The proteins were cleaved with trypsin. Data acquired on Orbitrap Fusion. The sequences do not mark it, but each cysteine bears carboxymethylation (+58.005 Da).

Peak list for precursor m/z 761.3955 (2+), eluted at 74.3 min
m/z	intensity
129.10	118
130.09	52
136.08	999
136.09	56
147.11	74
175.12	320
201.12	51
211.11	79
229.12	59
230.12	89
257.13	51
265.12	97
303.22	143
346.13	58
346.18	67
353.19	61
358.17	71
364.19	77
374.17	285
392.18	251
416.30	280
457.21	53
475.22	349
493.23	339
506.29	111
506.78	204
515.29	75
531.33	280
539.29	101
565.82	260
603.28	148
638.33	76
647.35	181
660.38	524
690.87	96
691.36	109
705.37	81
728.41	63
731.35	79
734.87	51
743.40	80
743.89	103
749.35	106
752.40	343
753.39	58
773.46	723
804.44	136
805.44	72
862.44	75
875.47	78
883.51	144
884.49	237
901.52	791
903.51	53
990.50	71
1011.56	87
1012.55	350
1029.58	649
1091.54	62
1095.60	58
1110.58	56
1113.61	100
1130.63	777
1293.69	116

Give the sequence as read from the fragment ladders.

Precursor m/z = 761.3955, charge = 2+, neutral mass = 1520.776 Da.

From a start of water plus a proton (19.018), the y ions read from the C-terminal end:
y1 175.12: +156.10 = R
y2 303.22: +128.10 = K
y3 416.30: +113.08 = L/I
y4 531.33: +115.03 = D
y5 660.38: +129.05 = E
y6 773.46: +113.08 = L/I
y7 901.52: +128.06 = Q
y8 1029.58: +128.06 = Q
y9 1130.63: +101.05 = T
y10 1293.69: +163.06 = Y
From the last y ion to the intact peptide (MH+): 228.09 = a gap, perhaps D + L/I, or E + V, or M + P, or N + N

The b-ion series, read from the N-terminus, with a start of 1.007 (one proton):
b2 229.12: +228.11 = a gap, perhaps D + L/I, or E + V, or M + P
b3 392.18: +163.06 = Y
b4 493.23: +101.05 = T
b6 749.35: +256.12 = possibly Q + Q
b7 862.44: +113.09 = L/I

Partial sequence: (228.11 Da)YTQQLEDLKR. Each L may be isoleucine.

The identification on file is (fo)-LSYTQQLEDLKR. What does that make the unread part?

(fo)-LS weighs 228.111, for the gap of 228.11.
Its calculated mass is 1520.783 Da, and the precursor gives 1520.776.

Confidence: good
Peak assignments: 136.08 is imm(Y) | 901.52 is y7 | 1130.63 is y9 | 773.46 is y6 | 1029.58 is y8 | 660.38 is y5 | 1012.55 is y8-NH3 | 475.22 is b4-H2O | 752.40 is p-H2O(2+) | 493.23 is b4 | 175.12 is y1 | 374.17 is b3-H2O | 416.30 is y3 | 531.33 is y4 | 565.82 is y9(2+) | 392.18 is b3 | 884.49 is y7-NH3 | 506.78 is y8-NH3(2+) | 647.35 is y10(2+) | 603.28 is b5-H2O | 883.51 is y7-H2O | 303.22 is y2 | 1293.69 is y10 | 506.29 is y8-H2O(2+) | 749.35 is b6 | 1113.61 is y9-NH3 | 265.12 is int. YT | 690.87 is y11(2+) | 230.12 is int. TQ | 1011.56 is y8-H2O | 211.11 is b2-H2O | 731.35 is b6-H2O | 364.19 is a3 | 862.44 is b7 | 515.29 is y8(2+) | 358.17 is int. TQQ | 229.12 is b2 | 257.13 is int. QQ | 201.12 is a2